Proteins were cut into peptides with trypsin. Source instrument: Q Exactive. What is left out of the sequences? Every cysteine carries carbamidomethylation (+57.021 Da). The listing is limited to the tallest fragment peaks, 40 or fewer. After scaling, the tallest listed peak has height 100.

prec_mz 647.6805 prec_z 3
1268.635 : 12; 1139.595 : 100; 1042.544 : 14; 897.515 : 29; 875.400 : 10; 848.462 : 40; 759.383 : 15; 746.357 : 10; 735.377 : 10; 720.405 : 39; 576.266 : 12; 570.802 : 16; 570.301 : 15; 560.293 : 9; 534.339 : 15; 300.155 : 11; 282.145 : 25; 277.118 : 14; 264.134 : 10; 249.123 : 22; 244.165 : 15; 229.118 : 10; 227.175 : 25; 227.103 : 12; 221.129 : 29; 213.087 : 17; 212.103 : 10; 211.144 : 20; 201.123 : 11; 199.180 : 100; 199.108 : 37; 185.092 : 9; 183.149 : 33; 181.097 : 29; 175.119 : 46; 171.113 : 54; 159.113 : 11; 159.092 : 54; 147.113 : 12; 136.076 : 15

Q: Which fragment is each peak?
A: 1139.595 (y10), 199.180 (a2), 171.113 (PT-CO internal), 175.119 (y1), 848.462 (y7), 720.405 (y6), 199.108 (PT internal), 183.149 (IP-CO internal), 221.129 (TF-CO internal), 181.097 (PT-H2O internal), 282.145 (PTT-H2O internal), 227.175 (b2), 249.123 (TF internal), 211.144 (IP internal), 570.802 (y10 2+ isotope), 570.301 (y10 2+), 534.339 (y4), 277.118 (FE internal), 1042.544 (y9), 576.266 (PTTFE internal), 1268.635 (y11), 227.103 (EP internal), 300.155 (PTT internal)

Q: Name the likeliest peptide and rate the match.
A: IIPTTFEPGHQGEFIVR (confidence 0.99)

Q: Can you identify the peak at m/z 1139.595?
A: What appears at m/z 1139.595 is y10, namely the last 10 residues (PGHQGEFIVR), charge 1+.

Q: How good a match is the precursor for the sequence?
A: +2.1 ppm, based on a calculated m/z of 647.6791.